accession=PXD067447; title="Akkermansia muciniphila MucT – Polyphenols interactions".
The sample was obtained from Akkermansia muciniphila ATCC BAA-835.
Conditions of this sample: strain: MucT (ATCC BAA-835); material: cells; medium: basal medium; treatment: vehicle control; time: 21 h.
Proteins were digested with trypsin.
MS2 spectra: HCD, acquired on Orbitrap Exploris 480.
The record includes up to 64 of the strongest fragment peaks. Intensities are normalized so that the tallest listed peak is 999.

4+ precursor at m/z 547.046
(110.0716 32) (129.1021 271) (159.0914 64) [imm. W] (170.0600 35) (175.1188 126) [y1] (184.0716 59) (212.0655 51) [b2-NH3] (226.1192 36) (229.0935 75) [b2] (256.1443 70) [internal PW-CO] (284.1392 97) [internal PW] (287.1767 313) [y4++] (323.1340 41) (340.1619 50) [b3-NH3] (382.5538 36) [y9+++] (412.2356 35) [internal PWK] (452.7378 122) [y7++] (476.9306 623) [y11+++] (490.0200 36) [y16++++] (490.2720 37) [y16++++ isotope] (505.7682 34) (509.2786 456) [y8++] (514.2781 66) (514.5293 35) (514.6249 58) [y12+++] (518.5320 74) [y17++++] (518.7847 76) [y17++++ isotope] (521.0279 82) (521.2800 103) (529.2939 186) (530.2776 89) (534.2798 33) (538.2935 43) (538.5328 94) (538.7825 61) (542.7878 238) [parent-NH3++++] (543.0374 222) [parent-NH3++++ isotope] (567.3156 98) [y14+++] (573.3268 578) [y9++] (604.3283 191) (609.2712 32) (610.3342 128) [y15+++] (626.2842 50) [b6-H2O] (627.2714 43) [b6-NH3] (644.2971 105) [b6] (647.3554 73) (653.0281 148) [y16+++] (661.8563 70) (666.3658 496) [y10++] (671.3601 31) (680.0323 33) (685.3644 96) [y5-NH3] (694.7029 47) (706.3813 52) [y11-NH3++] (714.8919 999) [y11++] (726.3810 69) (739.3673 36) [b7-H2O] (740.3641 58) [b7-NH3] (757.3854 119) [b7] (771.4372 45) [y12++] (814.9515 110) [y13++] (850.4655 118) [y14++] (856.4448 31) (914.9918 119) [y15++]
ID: NNKEASLPWKLMAELRER [99%]
Mods: none
Elemental formula: C95H157N29O28S
Protein's organism: Akkermansia muciniphila